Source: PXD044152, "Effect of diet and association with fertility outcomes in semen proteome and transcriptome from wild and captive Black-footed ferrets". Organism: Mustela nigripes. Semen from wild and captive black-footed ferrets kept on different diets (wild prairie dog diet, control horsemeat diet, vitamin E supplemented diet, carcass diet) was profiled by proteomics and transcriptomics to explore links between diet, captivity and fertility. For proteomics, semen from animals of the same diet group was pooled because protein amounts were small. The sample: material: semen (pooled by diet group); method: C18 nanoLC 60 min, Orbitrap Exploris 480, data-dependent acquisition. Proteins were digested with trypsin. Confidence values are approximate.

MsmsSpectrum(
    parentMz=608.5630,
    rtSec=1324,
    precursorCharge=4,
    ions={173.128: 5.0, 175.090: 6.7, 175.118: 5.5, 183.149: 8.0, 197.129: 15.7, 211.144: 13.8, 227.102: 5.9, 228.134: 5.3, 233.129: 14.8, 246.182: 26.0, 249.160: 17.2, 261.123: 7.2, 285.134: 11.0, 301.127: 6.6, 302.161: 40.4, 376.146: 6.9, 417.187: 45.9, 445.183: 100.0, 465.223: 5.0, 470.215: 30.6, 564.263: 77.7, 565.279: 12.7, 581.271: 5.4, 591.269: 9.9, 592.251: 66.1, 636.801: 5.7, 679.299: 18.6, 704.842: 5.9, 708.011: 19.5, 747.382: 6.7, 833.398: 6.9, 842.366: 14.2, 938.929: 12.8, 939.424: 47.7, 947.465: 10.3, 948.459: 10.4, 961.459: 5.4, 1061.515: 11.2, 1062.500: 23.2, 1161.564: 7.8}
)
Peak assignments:
246.182  y2 +VK
747.382  y6
947.465  y8 +AE
1062.500  y9 +D
1161.564  y10 +V
948.459  y16++
1061.515  y18++ +PE
708.011  y18+++
211.144  b2 +IP
636.801  y11-NH3++
183.149  a2
Ranking:
- IPVPEDKYTVQVDAEEKEDVK	90%
Modified residues: none
Cleavages seen: 8 of 20
Stretches of unproven order: I1-P2, P4-E5, D6-Q11, A14-E15, E16-D19, V20-K21